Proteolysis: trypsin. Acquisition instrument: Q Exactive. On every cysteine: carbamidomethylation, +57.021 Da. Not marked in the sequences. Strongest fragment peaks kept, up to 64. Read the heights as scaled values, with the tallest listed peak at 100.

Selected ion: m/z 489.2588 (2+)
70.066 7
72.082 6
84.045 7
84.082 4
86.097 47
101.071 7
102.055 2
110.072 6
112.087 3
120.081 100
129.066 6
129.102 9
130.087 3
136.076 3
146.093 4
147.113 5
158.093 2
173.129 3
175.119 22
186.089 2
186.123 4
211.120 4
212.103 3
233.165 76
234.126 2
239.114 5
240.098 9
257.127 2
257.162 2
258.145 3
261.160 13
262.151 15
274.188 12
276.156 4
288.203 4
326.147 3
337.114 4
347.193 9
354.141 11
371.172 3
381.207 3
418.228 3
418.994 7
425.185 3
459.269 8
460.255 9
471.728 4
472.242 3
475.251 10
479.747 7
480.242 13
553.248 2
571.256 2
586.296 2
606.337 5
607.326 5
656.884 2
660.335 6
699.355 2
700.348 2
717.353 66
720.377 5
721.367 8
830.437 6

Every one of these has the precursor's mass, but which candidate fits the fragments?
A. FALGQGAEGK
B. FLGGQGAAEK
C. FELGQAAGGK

B: FLGGQGAAEK.

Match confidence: fairly high
Marked peaks: immonium E-H2O 84.05; immonium K-NH3 84.08; immonium L/I 86.10; immonium Q 101.07; immonium E 102.06; immonium F 120.08; int(GA) 129.07; y1-H2O 129.10; y1-NH3 130.09; y1 147.11; int(GQ-CO) 158.09; int(GQ) 186.09; a2 233.17; int(QGA) 257.13; y2-H2O 258.15; b2 261.16; y2 276.16; y3 347.19; y4 418.23; y5 475.25; y7 660.34; y8 717.35; y9 830.44